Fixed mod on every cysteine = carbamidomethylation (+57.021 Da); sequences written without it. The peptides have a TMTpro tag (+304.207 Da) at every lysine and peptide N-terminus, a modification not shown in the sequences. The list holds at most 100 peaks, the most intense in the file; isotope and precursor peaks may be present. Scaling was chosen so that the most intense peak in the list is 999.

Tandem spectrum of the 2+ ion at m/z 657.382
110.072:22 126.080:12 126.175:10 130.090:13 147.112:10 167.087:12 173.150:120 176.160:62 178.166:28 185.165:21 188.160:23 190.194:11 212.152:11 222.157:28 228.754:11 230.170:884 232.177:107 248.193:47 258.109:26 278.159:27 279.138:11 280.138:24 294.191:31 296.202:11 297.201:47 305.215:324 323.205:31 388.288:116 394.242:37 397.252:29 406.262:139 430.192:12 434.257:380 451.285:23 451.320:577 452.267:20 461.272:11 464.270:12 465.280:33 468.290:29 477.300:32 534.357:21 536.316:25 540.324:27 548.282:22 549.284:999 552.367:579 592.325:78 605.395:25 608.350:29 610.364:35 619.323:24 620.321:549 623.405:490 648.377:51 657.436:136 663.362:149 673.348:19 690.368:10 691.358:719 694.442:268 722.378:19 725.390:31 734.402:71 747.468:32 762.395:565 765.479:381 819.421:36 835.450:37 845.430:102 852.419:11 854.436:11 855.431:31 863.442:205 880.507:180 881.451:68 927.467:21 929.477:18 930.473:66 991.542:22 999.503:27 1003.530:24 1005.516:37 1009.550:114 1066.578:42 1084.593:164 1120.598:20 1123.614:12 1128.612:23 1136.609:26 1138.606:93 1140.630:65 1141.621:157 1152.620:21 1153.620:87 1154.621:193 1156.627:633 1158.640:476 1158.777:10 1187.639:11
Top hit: EDAAATK, near certain
Backbone bonds with an ion: 6 of 6; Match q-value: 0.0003; Protein: Kinectin (KTN1, Q86UP2); Residues: 346-352; Species: Homo sapiens; Observed mass: 1312.749 Da
Matched peaks:
y1: 451.320
y2: 552.367
y3: 623.405
y4: 694.442
y5: 765.479
y6: 880.507
b1: 434.257
b2: 549.284
b3: 620.321
b4: 691.358
b5: 762.395
b6: 863.442
y2-H2O: 534.357
y3-H2O: 605.395
y5-H2O: 747.468
b4-H2O: 673.348
b6-H2O: 845.430
a1: 406.262
a3: 592.325
a4: 663.362
a5: 734.402
a6: 835.450
parent-H2O++: 648.377
internal-DAA: 258.109
intact tag: 305.215

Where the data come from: Biological source: Homo sapiens. The digest was prepared with trypsin.